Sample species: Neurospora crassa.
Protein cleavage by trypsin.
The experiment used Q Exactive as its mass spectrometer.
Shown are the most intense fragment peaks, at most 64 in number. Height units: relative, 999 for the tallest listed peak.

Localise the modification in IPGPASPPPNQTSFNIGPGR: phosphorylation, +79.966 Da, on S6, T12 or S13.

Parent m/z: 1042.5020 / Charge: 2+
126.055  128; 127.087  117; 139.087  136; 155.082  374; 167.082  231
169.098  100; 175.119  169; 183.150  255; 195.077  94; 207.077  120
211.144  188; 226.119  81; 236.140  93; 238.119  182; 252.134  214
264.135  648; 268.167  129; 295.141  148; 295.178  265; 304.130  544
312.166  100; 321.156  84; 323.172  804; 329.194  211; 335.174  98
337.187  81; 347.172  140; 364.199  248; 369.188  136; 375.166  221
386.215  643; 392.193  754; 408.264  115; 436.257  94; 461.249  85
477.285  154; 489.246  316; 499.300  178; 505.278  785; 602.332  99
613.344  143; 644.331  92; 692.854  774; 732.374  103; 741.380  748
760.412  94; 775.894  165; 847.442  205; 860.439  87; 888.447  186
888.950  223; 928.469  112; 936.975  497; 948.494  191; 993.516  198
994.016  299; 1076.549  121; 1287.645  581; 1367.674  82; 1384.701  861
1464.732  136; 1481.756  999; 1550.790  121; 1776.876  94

There is a fit between y13++ at 692.854, y13+ at 1384.701 and y14+ at 1481.756 and S6, and none between y13++ at 692.854, y13+ at 1384.701 and y14+ at 1481.756 and T12. Ion evidence (y13++ at 692.854, y13+ at 1384.701 and y14+ at 1481.756) fits S6, not S13. The modification resides on S6; written in full, IPGPAS[Phospho]PPPNQTSFNIGPGR.

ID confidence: almost certain
Fragment assignments: {"127.087": "int PG-CO", "155.082": "int PG", "169.098": "int PA", "175.119": "y1+", "183.150": "a2+", "211.144": "b2+", "226.119": "int GPA", "252.134": "int PGP", "268.167": "b3+", "312.166": "y3-NH3+", "323.172": "int PGPA", "329.194": "y3+", "369.188": "y4-NH3+", "386.215": "y4+", "408.264": "a5+", "436.257": "b5+", "499.300": "y5+", "505.278": "b6-H3PO4+", "602.332": "b7-H3PO4+", "613.344": "y6+", "644.331": "y12++", "692.854": "y13++", "732.374": "y14-H2O++", "741.380": "y14++", "760.412": "y7+", "775.894": "y15-H3PO4++", "847.442": "y8+", "888.447": "y18-H3PO4++", "888.950": "y18-H3PO4++ isotope", "936.975": "y19-H3PO4++", "948.494": "y9+", "993.516": "precursor-H3PO4++", "994.016": "precursor-H3PO4++ isotope", "1076.549": "y10+", "1287.645": "y12+", "1367.674": "y13-NH3+", "1384.701": "y13+", "1464.732": "y14-NH3+", "1481.756": "y14+", "1550.790": "y15-H3PO4+"}